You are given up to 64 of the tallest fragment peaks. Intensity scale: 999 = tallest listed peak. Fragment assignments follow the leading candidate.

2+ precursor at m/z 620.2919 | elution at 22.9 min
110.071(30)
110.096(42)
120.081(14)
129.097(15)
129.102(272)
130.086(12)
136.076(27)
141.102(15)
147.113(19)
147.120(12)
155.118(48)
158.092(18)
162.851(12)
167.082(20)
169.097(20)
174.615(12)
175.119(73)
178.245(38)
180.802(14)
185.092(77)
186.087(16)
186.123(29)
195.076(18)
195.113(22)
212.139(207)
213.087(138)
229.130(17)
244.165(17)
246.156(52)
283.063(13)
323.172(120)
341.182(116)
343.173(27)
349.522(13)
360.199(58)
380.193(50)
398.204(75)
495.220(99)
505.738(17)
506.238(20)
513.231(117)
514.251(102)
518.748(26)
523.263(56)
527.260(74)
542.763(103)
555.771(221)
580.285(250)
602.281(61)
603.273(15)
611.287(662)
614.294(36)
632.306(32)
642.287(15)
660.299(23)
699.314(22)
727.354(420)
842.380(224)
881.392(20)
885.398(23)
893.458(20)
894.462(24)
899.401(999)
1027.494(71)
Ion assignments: 175.119 is y1, 246.156 is y2, 360.199 is y3, 523.263 is y4, 580.285 is y5, 727.354 is y6, 842.380 is y7, 899.401 is y8, 1027.494 is y9, 514.251 is y9²⁺, 542.763 is y10²⁺, 213.087 is b2, 341.182 is b3, 398.204 is b4, 513.231 is b5, 660.299 is b6, 158.092 is y1-NH3, 229.130 is y2-NH3, 343.173 is y3-NH3, 506.238 is y4-NH3, 881.392 is y8-H2O, 505.738 is y9-NH3²⁺, 195.076 is b2-H2O, 323.172 is b3-H2O, 380.193 is b4-H2O, 495.220 is b5-H2O, 642.287 is b6-H2O, 699.314 is b7-H2O, 185.092 is a2, 632.306 is a6, 611.287 is precursor-H2O²⁺, 186.087 is int. NA, 186.123 is int. GK, 120.081 is immonium F, 136.076 is immonium Y
Plausible peptides: {"[Delta:H(2)C(2)]-EGKGDFGYNAR": "90%"}
Modifications: an acetaldehyde adduct on the N-terminus | Share of listed intensity explained: 76% | Stretches of unproven order: none

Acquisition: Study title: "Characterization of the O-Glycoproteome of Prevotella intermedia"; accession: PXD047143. Taxon: Prevotella intermedia ATCC 25611 = DSM 20706. Proteolytic enzyme: trypsin. MS/MS acquired on Orbitrap Fusion Lumos.